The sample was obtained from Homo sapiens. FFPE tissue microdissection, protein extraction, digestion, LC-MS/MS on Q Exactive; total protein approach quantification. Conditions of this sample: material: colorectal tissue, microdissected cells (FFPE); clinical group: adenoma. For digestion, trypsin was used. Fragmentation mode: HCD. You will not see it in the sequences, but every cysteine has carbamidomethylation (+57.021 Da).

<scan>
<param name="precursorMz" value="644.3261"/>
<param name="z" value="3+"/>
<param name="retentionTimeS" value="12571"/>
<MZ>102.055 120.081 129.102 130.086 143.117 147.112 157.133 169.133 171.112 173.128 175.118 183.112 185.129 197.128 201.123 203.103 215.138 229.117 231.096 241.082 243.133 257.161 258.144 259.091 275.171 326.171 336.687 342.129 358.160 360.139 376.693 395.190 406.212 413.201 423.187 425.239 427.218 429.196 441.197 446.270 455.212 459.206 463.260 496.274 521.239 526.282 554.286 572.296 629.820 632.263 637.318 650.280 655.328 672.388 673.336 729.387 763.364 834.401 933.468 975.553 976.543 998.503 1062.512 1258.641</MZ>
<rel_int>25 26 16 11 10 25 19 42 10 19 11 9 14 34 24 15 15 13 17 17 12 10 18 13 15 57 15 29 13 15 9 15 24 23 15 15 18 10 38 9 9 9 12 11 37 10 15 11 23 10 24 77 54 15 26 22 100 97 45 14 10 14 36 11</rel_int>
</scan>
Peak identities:
* 763.36 = y6
* 834.40 = y7
* 650.28 = y5
* 326.17 = int(PVE)
* 655.33 = b6-H2O
* 933.47 = y8
* 169.13 = int(PV-CO)
* 441.20 = b4-H2O
* 521.24 = y4
* 1062.51 = y9
* 197.13 = int(PV)
* 342.13 = b3-H2O
* 673.34 = b6
* 147.11 = y1
* 102.06 = a1
* 406.21 = y3
* 201.12 = int(TV)
* 629.82 = y11++
* 173.13 = int(TV-CO)
* 157.13 = int(AI-CO)
* 258.14 = y2-NH3
* 427.22 = int(TPVE)
* 241.08 = b2-H2O
* 231.10 = a2
* 129.10 = y1-H2O
* 275.17 = y2
* 215.14 = int(LT)
* 425.24 = int(PVEV)
* 554.29 = b5-H2O
* 360.14 = b3
* 185.13 = int(AI)
* 998.50 = b9
* 229.12 = int(VE)
* 259.09 = b2
* 358.16 = int(IED)
* 243.13 = int(IE)
* 130.09 = y1-NH3
* 1258.64 = y11
* 496.27 = int(PVEVA)
* 572.30 = b5
* 429.20 = int(AIED)
* 143.12 = int(VA-CO)
* 257.16 = y2-H2O
* 632.26 = y5-H2O
* 171.11 = int(VA)
* 459.21 = b4
* 183.11 = int(TV-H2O)
Possible identities:
- EETVLTPVEVAIEDMQK [99%]
Modified residues: none; Chemical formula: C83H139N19O31S; Calculated monoisotopic mass: 1929.9605 Da; Error: -2.1 ppm; Intensity explained: 82%; Protein: Dedicator of cytokinesis protein 6 (DOCK6, Q96HP0)